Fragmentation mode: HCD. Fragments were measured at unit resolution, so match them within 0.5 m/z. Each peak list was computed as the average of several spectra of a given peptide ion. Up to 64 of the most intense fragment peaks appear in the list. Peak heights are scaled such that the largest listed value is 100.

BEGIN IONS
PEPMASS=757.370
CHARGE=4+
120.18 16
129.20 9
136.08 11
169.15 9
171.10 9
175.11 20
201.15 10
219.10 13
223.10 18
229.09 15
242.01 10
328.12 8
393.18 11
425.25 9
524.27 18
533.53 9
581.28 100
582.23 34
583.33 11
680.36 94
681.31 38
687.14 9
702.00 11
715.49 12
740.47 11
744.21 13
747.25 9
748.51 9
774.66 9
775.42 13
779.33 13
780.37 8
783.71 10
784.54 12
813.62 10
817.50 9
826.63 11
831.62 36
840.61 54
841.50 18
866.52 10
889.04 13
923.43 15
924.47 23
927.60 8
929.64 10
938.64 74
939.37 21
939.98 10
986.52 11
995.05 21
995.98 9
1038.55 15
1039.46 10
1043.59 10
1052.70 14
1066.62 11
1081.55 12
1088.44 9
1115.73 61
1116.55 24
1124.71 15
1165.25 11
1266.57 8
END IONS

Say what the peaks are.
175.11  y1
393.18  y3
524.27  y4
581.28  y5
680.36  y6
779.33  y7
866.52  y8
923.43  y9
1038.55  y10
774.66  y15^2
740.47  b14^2
840.61  b16^2
889.04  b17^2
938.64  b18^2
995.05  b19^2
1052.70  b20^2
1124.71  b22^2
229.09  y2-17
831.62  b16-18^2
929.64  b18-18^2
1043.59  b20-18^2
1115.73  b22-18^2
1165.25  b23-18^2
223.10  a2
120.18  immonium F
136.08  immonium Y
582.23  y5+i
681.31  y6+i
780.37  y7+i
1039.46  y10+i

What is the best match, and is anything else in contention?
1. SYGPFGHGVDSTHHSLPVLDGSVVGMFAR, 99%